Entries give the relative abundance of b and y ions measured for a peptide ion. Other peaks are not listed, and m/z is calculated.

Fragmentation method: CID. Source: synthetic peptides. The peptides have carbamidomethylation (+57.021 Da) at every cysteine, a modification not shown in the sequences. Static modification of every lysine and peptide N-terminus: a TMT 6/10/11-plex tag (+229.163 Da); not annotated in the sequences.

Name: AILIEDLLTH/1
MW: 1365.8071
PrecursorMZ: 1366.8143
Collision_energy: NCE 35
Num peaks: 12
414.291 50 b2
527.375 150 b3
640.460 180 b4
727.362 10 y6
769.502 200 b5
840.446 20 y7
884.529 999 b6
953.530 30 y8
997.613 999 b7
1066.614 20 y9
1110.697 919 b8
1211.745 529 b9

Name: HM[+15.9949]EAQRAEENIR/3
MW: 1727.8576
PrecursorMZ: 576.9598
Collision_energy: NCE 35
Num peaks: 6
543.786 999 y9(2+)
599.795 250 b8(2+)
643.307 250 b3
664.317 250 b9(2+)
721.338 500 b10(2+)
731.368 250 y6

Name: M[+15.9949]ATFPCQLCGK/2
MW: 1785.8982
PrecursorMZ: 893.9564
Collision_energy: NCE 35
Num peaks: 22
376.276 70 y1
377.206 70 b1
433.297 80 y2
448.243 40 b2
546.281 20 y7(2+)
549.290 100 b3
593.328 130 y3
619.815 20 y8(2+)
696.359 210 b4
705.857 10 y10(2+)
706.412 90 y4
834.471 50 y5
953.442 10 b6
994.501 40 y6
1081.501 40 b7
1091.554 999 y7
1194.585 50 b8
1238.622 220 y8
1339.670 110 y9
1354.615 20 b9
1410.707 100 y10
1411.637 70 b10

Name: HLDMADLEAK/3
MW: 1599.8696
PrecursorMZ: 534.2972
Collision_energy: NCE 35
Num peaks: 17
288.681 24 y3(2+)
345.223 71 y4(2+)
363.694 24 b4(2+)
376.276 552 y1
447.313 846 y2
456.726 611 b6(2+)
513.268 482 b7(2+)
576.355 482 y3
577.789 999 b8(2+)
595.340 12 b3
613.308 823 b9(2+)
689.440 47 y4
726.381 12 b4
797.418 35 b5
804.466 24 y5
912.445 94 b6
1025.529 24 b7

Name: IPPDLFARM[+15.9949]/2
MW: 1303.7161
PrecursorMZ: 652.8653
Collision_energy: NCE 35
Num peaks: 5
343.254 699 b1
481.742 200 y8(2+)
570.342 166 b8(2+)
865.424 33 y7
962.476 999 y8

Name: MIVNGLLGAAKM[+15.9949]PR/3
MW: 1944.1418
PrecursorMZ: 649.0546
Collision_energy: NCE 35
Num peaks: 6
629.879 999 y10(2+)
736.434 200 y12(2+)
744.428 200 b5
763.978 200 b11(2+)
792.977 200 y13(2+)
857.512 400 b6

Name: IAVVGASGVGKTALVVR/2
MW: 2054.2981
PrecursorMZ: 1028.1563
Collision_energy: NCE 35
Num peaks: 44
343.254 220 b1
373.256 30 y3
414.291 470 b2
486.340 50 y4
513.360 609 b3
536.856 20 y8(2+)
557.377 70 y5
586.390 10 y9(2+)
612.428 420 b4
614.901 30 y10(2+)
658.425 140 y6
669.450 290 b5
693.935 50 y12(2+)
699.448 30 b11(2+)
722.446 70 y13(2+)
740.487 240 b6
749.971 40 b12(2+)
771.980 110 y14(2+)
785.490 120 b13(2+)
821.514 90 y15(2+)
827.519 170 b7
842.032 210 b14(2+)
857.033 230 y16(2+)
884.540 110 b8
891.566 360 b15(2+)
941.101 170 b16(2+)
983.609 360 b9
1015.683 40 y7
1040.630 30 b10
1072.704 360 y8
1171.772 110 y9
1228.794 270 y10
1315.826 390 y11
1386.863 190 y12
1397.888 110 b11
1443.885 999 y13
1498.936 50 b12
1542.953 649 y14
1569.973 60 b13
1642.021 270 y15
1683.057 90 b14
1713.058 440 y16
1782.125 90 b15
1881.194 230 b16

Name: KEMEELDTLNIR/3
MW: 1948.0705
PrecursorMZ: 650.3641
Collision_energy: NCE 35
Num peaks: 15
288.203 20 y2
294.218 41 b1(2+)
358.739 326 b2(2+)
617.311 999 y10(2+)
717.881 285 b8(2+)
731.405 163 y6
774.423 122 b9(2+)
831.445 326 b10(2+)
844.489 163 y7
887.987 61 b11(2+)
973.531 122 y8
1102.574 61 y9
1105.596 20 b5
1233.614 82 y10
1362.657 20 y11